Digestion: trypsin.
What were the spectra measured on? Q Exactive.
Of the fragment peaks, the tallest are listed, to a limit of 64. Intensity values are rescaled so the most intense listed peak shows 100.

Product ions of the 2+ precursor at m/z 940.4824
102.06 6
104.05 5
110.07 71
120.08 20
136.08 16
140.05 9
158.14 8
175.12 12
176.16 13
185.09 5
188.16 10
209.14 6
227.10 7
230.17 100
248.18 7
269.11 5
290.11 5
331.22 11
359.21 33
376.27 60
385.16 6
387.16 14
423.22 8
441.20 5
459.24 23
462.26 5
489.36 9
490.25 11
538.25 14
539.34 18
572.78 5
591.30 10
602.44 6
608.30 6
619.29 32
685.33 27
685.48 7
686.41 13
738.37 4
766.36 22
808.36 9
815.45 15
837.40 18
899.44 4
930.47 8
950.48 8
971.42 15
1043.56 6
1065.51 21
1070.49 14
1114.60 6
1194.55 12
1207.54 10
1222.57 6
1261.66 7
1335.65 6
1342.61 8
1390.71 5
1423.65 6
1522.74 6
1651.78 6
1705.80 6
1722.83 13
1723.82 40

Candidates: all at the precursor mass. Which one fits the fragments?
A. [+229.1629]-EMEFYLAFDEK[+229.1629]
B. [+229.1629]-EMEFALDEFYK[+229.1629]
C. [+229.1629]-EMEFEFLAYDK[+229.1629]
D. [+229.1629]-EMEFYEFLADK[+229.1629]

Candidate B. b and y ions matched: 8 for A, 17 for B, 8 for C and 8 for D.

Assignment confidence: 99%
Fragment matches: 102.06 (imm E) | 104.05 (imm M) | 120.08 (imm F) | 136.08 (imm Y) | 230.17 (tag ion) | 331.22 (a1) | 359.21 (b1) | 376.27 (y1) | 462.26 (a2) | 490.25 (b2) | 539.34 (y2) | 591.30 (a3) | 619.29 (b3) | 686.41 (y3) | 738.37 (a4) | 766.36 (b4) | 815.45 (y4) | 837.40 (b5) | 930.47 (y5) | 950.48 (b6) | 1043.56 (y6) | 1065.51 (b7) | 1114.60 (y7) | 1194.55 (b8) | 1261.66 (y8) | 1390.71 (y9)